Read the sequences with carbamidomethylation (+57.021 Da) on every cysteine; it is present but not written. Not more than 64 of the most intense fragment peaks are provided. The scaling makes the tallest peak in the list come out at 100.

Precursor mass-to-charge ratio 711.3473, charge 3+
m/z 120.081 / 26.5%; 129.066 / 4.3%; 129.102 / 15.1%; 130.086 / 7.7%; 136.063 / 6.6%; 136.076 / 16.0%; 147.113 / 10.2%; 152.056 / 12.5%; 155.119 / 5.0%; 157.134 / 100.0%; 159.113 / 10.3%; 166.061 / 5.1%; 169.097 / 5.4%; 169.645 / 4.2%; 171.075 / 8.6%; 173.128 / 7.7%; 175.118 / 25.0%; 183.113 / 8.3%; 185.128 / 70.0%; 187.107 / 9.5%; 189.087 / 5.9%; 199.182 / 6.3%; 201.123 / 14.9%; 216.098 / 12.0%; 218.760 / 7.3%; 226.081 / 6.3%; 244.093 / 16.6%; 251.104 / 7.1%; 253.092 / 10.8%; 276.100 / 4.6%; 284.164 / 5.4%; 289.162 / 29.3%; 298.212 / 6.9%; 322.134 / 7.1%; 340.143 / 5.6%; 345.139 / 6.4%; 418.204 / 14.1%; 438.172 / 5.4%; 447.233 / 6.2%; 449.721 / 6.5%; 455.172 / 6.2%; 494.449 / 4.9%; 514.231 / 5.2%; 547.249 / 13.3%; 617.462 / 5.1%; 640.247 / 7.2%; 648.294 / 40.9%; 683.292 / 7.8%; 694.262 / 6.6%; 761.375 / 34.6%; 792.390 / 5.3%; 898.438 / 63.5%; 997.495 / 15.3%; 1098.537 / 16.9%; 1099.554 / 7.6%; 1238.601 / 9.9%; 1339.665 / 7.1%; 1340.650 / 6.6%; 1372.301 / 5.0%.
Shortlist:
* ALISTNETGM[Oxidation]TVHLTEENR (confident)
Formula: C87H146N26O34S | Calculated monoisotopic mass: 2131.0215 Da | Mass error: -0.7 ppm | Matched intensity: 64% | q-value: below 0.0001 | Protein match: Peptidase B (pepB, B4EZU1) | Protein's organism: Proteus mirabilis
Annotation: 157.134 a2; 185.128 b2; 898.438 y7; 648.294 y5; 761.375 y6; 289.162 y2; 175.118 y1; 244.093 NE internal; 997.495 y8; 201.123 IS internal; 418.204 y3; 547.249 y4; 216.098 TN internal; 1238.601 y11-CH4SO; 171.075 ST-H2O internal; 183.113 IS-H2O internal; 173.128 IS-CO internal; 1339.665 y12-CH4SO; 298.212 b3; 449.721 y7++; 345.139 TNE internal; 226.081 NE-H2O internal; 189.087 ST internal

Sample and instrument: Species listed for the study: Candida albicans and Proteus mirabilis HI4320. Digestion protease: trypsin. Data were collected on Q Exactive HF.